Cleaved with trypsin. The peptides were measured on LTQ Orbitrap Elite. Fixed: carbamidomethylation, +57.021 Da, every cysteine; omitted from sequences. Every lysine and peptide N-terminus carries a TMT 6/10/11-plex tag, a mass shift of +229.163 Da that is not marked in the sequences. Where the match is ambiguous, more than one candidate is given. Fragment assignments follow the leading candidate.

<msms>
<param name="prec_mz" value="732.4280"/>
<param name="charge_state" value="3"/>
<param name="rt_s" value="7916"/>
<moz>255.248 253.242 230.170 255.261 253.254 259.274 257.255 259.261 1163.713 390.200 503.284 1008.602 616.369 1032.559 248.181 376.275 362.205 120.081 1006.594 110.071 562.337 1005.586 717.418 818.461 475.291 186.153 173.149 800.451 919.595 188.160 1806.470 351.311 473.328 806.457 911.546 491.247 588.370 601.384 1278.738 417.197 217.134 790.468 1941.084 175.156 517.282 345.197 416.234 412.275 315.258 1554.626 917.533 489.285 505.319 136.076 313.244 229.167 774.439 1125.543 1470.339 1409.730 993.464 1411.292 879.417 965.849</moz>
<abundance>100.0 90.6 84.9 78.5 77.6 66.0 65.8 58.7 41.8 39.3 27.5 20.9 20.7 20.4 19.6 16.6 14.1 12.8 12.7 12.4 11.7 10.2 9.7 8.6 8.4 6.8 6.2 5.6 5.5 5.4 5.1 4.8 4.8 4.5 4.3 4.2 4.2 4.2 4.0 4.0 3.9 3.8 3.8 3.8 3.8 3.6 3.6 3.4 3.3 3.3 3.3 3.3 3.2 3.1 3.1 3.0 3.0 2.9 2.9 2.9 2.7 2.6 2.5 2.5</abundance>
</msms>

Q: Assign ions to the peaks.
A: 120.08 imm. F | 230.17 whole tag | 362.21 a1 | 376.28 y1 | 390.20 b1 | 417.20 internal-TTVD | 475.29 a2 | 503.28 b2 | 505.32 y2 | 562.34 y3 | 588.37 a3 | 616.37 b3 | 717.42 b4 | 790.47 y10(2+) | 800.45 b5-H2O | 818.46 b5 | 917.53 b6 | 919.60 y4 | 1032.56 b7 | 1163.71 y6 | 1278.74 y7

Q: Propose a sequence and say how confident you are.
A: CILTTVDPFKGEK, 0.99